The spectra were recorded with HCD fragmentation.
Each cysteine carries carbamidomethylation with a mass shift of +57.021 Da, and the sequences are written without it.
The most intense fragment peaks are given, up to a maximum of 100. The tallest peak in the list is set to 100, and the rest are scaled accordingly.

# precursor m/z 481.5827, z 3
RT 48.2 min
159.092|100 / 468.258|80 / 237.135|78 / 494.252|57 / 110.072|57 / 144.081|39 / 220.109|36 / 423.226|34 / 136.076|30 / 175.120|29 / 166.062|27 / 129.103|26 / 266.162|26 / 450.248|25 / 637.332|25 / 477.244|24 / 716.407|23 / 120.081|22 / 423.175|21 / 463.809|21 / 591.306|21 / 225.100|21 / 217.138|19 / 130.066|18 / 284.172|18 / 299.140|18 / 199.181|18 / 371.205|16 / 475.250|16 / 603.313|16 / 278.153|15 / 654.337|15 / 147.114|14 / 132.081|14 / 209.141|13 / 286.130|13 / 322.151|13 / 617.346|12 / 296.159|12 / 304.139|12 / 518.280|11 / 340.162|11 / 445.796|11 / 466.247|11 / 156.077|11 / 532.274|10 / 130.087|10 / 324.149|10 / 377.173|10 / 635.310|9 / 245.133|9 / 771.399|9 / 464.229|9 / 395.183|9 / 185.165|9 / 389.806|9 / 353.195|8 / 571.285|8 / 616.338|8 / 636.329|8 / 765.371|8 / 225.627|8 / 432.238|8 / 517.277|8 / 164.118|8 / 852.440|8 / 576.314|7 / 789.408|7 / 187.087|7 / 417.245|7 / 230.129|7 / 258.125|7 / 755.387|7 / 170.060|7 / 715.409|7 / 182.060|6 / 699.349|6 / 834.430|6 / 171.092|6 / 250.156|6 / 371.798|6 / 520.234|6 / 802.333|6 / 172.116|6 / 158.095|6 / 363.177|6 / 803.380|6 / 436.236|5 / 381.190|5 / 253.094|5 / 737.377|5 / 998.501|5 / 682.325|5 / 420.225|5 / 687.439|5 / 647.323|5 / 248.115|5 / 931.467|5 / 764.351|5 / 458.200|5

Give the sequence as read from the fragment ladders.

A precursor at m/z 481.5827 with charge 3+ means a neutral mass of 1441.726 Da.

y ions, from the C-terminus, starting at water plus a proton (19.018):
y1 147.114: +128.096 = K
y2 284.172: +137.058 = H
y3 371.205: +87.033 = S
y4 468.258: +97.053 = P
y5 654.337: +186.079 = W
y6 755.387: +101.050 = T
y7 852.440: +97.053 = P
Between the last y ion and the whole peptide (MH+): 590.29 = unidentified residues

Here is the b series, read from the N-terminus and starting from a proton (1.007):
b2 237.135: +236.128 = possibly H + V
b4 494.252: +257.117 = possibly A + W, or E + Q
b5 591.306: +97.054 = P
b7 789.408: +198.102 = possibly P + T

That gives {236.128}{257.117}PPTWPSHK; these steps do not settle the rest.

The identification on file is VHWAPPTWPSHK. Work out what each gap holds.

236.128: VH, 236.127 by calculation
257.117: WA, 257.116 by calculation
Whole peptide: calculated 1441.726 Da, measured 1441.726.

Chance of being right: 0.99
Fragment assignments:
- H immonium, 110.072
- y1-H2O, 129.103
- y1-NH3, 130.087
- y1, 147.114
- W immonium, 159.092
- a2, 209.141
- SH internal, 225.100
- y4-H2O++, 225.627
- WA-CO internal, 230.129
- b2, 237.135
- WA internal, 258.125
- y2-H2O, 266.162
- y2, 284.172
- b5++, 296.159
- PSH-H2O internal, 304.139
- PSH internal, 322.151
- HW internal, 324.149
- y3-H2O, 353.195
- y3, 371.205
- HWA internal, 395.183
- y4-H2O, 450.248
- y8-H2O++, 466.247
- y4, 468.258
- y8++, 475.250
- b4, 494.252
- b10-H2O++, 571.285
- b5, 591.306
- y5-H2O, 636.329
- y5, 654.337
- y6-H2O, 737.377
- y6, 755.387
- b7-H2O, 771.399
- b7, 789.408
- y7-H2O, 834.430
- y7, 852.440